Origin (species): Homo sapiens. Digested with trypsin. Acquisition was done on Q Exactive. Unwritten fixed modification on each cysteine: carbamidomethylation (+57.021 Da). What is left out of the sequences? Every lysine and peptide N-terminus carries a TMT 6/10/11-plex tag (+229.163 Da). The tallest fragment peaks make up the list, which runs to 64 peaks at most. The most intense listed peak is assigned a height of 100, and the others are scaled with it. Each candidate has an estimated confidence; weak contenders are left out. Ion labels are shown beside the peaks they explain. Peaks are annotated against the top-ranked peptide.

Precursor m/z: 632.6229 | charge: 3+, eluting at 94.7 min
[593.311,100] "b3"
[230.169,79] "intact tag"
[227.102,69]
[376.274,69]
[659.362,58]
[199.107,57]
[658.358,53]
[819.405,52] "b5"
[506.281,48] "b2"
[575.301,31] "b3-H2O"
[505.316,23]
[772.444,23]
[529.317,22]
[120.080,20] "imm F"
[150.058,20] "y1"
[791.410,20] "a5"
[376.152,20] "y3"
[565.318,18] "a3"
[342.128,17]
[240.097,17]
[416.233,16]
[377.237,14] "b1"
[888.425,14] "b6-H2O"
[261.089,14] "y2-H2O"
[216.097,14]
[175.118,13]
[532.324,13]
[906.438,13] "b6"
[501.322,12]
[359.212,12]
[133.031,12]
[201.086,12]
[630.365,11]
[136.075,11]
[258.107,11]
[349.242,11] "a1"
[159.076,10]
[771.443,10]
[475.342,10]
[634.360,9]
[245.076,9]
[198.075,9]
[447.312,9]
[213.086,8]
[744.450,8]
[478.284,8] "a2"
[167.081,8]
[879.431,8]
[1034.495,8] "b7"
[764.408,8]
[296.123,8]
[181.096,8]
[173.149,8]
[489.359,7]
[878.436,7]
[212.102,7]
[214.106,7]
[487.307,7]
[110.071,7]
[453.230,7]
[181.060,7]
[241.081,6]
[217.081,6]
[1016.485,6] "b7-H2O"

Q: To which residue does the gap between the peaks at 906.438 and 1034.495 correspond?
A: Taking the difference yields 128.057, in agreement with glutamine (Q), residue mass 128.059.

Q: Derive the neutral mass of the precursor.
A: 1894.847 Da, which is the difference m/z − 1.00728 multiplied by 3.

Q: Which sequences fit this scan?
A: FESPESQASAEQPEM [0.99]

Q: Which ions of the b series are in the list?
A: b1, b2, b3, b5, b6 and b7.

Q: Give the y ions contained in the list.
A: y1 and y3.

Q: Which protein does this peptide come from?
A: Vacuolar protein sorting-associated protein 26A (VPS26A, O75436), residues 313 to 327.

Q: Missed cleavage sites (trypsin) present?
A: No missed cleavages.